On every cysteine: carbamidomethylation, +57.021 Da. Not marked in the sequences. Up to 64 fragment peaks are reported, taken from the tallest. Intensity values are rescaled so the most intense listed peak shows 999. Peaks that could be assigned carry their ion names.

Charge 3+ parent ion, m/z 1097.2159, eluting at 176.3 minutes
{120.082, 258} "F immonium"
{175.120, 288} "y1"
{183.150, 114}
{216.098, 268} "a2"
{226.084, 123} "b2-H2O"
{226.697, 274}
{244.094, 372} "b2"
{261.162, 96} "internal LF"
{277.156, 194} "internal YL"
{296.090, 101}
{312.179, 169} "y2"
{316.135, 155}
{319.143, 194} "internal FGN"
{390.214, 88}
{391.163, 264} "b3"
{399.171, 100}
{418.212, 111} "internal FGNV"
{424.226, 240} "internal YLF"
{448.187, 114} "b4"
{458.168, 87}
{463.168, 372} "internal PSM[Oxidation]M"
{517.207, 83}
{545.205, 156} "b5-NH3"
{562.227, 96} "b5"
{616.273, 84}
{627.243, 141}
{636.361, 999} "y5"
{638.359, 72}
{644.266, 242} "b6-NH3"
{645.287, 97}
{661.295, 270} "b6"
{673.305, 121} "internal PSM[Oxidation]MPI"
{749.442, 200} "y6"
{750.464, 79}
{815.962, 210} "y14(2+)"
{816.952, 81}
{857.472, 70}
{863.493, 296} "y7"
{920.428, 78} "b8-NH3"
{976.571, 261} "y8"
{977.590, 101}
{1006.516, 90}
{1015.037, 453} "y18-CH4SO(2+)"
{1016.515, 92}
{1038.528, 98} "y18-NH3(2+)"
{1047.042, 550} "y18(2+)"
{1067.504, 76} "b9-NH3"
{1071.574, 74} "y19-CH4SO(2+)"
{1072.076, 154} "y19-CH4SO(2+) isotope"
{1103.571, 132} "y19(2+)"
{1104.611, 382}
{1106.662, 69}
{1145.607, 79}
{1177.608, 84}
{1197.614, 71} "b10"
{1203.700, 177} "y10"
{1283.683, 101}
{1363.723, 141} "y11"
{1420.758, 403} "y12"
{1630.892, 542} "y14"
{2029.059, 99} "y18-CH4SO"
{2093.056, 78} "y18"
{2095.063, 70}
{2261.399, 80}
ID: NEFGNVYLFLPSM[Oxidation]MPIGCVQLNLPNLHR
Conf.: weak, 50%
Alternatives: NEFGNVYLFLPSMM[Oxidation]PIGCVQLNLPNLHR, weak, 50%
The site of the modification is ambiguous.
Protein: DNA repair protein complementing XP-C cells (XPC, Q01831) | Location: 754-781 | Taxon: Homo sapiens

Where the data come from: The sample material stems from Homo sapiens. Enzyme: trypsin. Peptides were fragmented with HCD and the spectra were recorded on Orbitrap Exploris 480.